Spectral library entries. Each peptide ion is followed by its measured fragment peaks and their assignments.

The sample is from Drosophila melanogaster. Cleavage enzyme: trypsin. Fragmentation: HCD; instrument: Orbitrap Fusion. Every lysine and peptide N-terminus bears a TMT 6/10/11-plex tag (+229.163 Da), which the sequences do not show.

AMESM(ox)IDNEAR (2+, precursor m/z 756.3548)
158.092 83 y1-NH3
175.119 507 y1
230.170 425 intact tag
246.156 280 y2
273.119 57
273.212 104 a1
301.207 143 b1
303.223 63
331.217 101
403.229 85
432.247 62 b2
432.265 83
489.241 399 y4
561.290 76 b3
563.306 86
648.322 66 b4
664.353 105
681.337 112
724.356 999 precursor-CH4SO++
731.359 149 b5-CH4SO
734.369 107
765.401 87
844.443 58 b6-CH4SO
852.433 66
949.459 65
959.470 217 b7-CH4SO
980.492 59
1080.499 59
1109.534 91
1147.504 97 y10-CH4SO
1181.546 102
1202.555 65 b9-CH4SO
1218.542 60
1282.595 67
1289.578 93
1290.578 170
1292.586 171
1353.632 90
1354.632 170
1356.639 158
Confidence in the match: very high, 99%

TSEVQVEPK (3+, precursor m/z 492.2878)
175.119 28
176.159 34
183.112 58
188.159 27
201.123 25
228.134 28 int VQ
230.170 486 intact tag
237.167 131 y2++
248.180 52
331.217 53 b1
345.196 26
376.275 519 y1
379.244 27
381.232 41
400.238 29 b2-H2O
409.227 120
418.249 86 b2
473.327 999 y2
475.344 94
480.301 28
508.295 89
519.296 148 a3
529.281 33 b3-H2O
547.291 965 b3
574.411 92
584.359 110 y3-H2O
602.370 75 y3
607.364 55
618.365 106 a4
646.359 484 b4
663.386 78
701.438 56 y4
746.423 95 a5
753.469 44
774.418 466 b5
824.507 66
825.507 187
827.514 173
828.468 26
873.486 30 b6
Confidence in the match: very high, 99%

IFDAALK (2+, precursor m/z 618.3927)
173.150 38
176.160 46
186.153 36
188.160 50
229.167 29
230.170 999 intact tag
231.113 101
248.180 36
259.107 68
315.259 348 a1
330.144 43
334.139 27 int FDA
343.254 406 b1
376.275 514 y1
405.176 25 int FDAA
457.297 25
462.327 31 a2
489.359 219 y2
490.322 119 b2
491.302 81
533.364 29
560.396 170 y3
604.386 58
605.349 612 b3
609.387 31 precursor-H2O++
631.433 521 y4
676.386 195 b4
719.428 58 a5
746.461 169 y5
747.424 300 b5
832.514 26 a6
860.508 142 b6
878.518 46
893.529 398 y6
1006.614 117
1060.630 29
1063.636 30
1077.650 233
1078.651 354
1080.658 405
Confidence in the match: very high, 99%

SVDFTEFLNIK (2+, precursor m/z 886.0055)
120.081 81 immonium F
173.149 48
176.159 48
186.153 48
188.159 76
230.170 999 intact tag
289.207 117 a1
317.202 342 b1
343.253 57
376.275 630 y1
388.275 150 a2
416.270 192 b2
489.359 294 y2
531.297 965 b3
586.376 47 y3-NH3
603.402 397 y3
650.370 71 a4
678.365 223 b4
716.485 208 y4
735.387 50
751.417 62 a5
761.401 46 b5-H2O
779.413 221 b5
863.554 230 y5
876.999 99 precursor-H2O++
880.461 108 a6
890.444 63 b6-H2O
908.455 558 b6
992.597 113 y6
1027.529 117 a7
1055.522 404 b7
1093.643 109 y7
1168.606 251 b8
1240.711 189 y8
1282.649 258 b9
1355.738 87 y9
1395.733 85 b10
1612.874 59
1613.876 138
1615.882 151
Confidence in the match: very high, 99%